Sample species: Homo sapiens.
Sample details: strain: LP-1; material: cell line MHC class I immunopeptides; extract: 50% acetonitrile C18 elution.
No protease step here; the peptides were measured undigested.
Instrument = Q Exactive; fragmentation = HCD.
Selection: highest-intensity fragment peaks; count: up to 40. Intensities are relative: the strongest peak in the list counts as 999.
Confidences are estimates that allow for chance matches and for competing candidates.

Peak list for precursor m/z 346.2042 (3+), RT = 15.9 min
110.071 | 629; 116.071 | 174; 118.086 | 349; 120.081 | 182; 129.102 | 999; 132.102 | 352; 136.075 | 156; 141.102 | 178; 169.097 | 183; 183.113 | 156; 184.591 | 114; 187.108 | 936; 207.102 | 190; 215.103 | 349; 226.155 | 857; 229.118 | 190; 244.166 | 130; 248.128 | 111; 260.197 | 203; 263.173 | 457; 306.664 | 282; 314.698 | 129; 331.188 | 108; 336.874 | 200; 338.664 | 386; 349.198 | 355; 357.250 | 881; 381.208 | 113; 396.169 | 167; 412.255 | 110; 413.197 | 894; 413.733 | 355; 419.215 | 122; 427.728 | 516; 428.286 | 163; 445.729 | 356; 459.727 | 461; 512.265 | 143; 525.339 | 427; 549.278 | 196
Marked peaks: imm. H 110.071, y1 132.102, b3(2+) 207.102, y2 260.197, y5(2+) 263.173, b3-CH4SO 349.198, y3 357.250, b3-NH3 396.169, b3 413.197, y4 428.286, b4 512.265, y5 525.339
Best hit: KM[Oxidation]HVPAPKL (prob. 99%)
PTMs: oxidation on M2 | Chemical formula: C47H81N13O11S | Bonds covered: 6 of 8 | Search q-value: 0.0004 | Organism: Homo sapiens | Neutral mass: 1035.591 Da